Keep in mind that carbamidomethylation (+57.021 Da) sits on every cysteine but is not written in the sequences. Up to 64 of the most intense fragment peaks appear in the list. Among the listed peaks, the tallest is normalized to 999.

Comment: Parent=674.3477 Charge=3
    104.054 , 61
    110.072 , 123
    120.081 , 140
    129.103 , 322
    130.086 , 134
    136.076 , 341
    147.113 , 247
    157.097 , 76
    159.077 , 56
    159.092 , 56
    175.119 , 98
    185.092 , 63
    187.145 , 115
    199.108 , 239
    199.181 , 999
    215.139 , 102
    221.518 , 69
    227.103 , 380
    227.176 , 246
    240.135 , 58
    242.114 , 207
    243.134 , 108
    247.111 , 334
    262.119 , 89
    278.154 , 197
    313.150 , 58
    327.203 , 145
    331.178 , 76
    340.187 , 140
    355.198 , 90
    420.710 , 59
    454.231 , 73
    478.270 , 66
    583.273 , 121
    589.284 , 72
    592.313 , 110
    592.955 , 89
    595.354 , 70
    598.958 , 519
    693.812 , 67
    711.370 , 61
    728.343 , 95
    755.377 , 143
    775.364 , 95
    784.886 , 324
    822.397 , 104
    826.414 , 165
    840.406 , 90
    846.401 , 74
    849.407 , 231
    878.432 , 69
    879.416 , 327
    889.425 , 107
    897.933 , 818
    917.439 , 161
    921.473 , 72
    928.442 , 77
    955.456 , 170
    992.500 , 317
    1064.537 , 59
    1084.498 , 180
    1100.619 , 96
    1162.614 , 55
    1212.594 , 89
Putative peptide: LIPELNEKEEAYNSLMK [0.99]
Mods: none | Formula: C89H145N21O30S | Monoisotopic mass: 2020.0187 Da | Mass error: +1.3 ppm | Explained intensity: 65% | Protein match: Leucine-rich PPR motif-containing protein, mitochondrial (LRPPRC, P42704) | Location: 1310-1326
Explained peaks:
m/z 199.181: a2+
m/z 897.933: y15++
m/z 598.958: y15+++
m/z 227.103: PE internal
m/z 136.076: imm. Y
m/z 784.886: y13++
m/z 129.103: y1-H2O+
m/z 147.113: y1+
m/z 227.176: b2+
m/z 199.108: PE-CO internal
m/z 849.407: y14++
m/z 278.154: y2+
m/z 1084.498: y9+
m/z 955.456: y8+
m/z 826.414: y7+
m/z 755.377: y6+
m/z 340.187: IPE internal
m/z 130.086: y1-NH3+
m/z 583.273: PELNE internal
m/z 592.313: y5+
m/z 243.134: EL internal
m/z 889.425: y15-NH3++
m/z 215.139: EL-CO internal
m/z 728.343: y12++
m/z 840.406: y14-H2O++
m/z 1212.594: y10+
m/z 454.231: PELN internal
m/z 478.270: y4+
m/z 104.054: imm. M
m/z 711.370: PELNEK internal

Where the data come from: The sample was prepared from Homo sapiens. Experimental condition: material: kidney tissue; method: LC-MS/MS, Q Exactive HF. Fragmentation was done with HCD.